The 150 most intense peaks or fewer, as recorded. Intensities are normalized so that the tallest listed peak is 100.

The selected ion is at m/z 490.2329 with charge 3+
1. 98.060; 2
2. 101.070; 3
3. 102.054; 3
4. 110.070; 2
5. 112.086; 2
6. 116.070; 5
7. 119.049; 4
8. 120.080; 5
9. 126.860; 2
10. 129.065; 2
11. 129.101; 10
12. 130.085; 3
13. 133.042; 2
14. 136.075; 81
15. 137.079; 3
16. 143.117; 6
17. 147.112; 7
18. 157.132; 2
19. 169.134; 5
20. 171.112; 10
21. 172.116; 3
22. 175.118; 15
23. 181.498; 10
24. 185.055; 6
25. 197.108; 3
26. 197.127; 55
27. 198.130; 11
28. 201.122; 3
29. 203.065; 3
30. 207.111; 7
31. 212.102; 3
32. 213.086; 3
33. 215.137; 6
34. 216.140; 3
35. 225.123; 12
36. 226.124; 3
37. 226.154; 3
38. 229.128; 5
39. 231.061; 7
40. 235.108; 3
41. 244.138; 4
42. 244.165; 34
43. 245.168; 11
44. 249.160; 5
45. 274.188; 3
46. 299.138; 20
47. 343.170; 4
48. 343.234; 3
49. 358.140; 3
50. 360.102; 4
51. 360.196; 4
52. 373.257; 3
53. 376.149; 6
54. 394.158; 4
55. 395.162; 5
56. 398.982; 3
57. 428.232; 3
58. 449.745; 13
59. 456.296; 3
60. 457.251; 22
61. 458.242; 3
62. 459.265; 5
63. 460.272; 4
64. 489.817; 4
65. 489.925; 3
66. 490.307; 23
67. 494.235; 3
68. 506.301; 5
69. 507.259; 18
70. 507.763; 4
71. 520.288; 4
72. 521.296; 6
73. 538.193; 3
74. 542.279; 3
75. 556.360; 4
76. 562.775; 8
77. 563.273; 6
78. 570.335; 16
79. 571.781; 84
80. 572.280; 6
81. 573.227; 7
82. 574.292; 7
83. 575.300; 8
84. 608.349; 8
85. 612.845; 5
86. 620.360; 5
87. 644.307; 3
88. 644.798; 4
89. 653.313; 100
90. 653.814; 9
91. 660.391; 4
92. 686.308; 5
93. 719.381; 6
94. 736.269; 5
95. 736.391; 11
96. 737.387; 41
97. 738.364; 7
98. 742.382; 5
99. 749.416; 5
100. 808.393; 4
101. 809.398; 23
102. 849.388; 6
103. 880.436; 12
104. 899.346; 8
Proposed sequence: YYEDRGDLPNAR
Chance of being right: 99%
Modified residues: none | Molecular formula: C63H93N19O22 | Theoretical neutral mass: 1467.6743 Da | Mass error: +1.8 ppm | Matched intensity: 45% | Bonds covered: 9 of 11 | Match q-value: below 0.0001 | Observed mass: 1467.677 Da
Peak assignments: 102.054 [E immonium]; 112.086 [R-NH3 immonium]; 136.075 [Y immonium]; 137.079 [Y immonium isotope]; 175.118 [y1]; 212.102 [int PN]; 229.128 [y4++]; 299.138 [a2]; 343.170 [y3-NH3]; 360.196 [y3]; 449.745 [y8++]; 457.251 [y4]; 507.259 [y9++]; 507.763 [y9++ isotope]; 562.775 [y10-H2O++]; 563.273 [y10-H2O++ isotope]; 570.335 [y5]; 571.781 [y10++]; 572.280 [y10++ isotope]; 644.307 [y11-H2O++]; 644.798 [y11-NH3++]; 653.313 [y11++]; 653.814 [y11++ isotope]; 742.382 [y7]; 899.346 [b7]

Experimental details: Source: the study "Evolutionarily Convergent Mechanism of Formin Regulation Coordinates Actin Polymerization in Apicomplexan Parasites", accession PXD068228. The sample comes from Toxoplasma gondii ME49. The sample: strain: ME49; extract: in-gel tryptic digest. For digestion, trypsin was used. The instrument was Orbitrap Eclipse.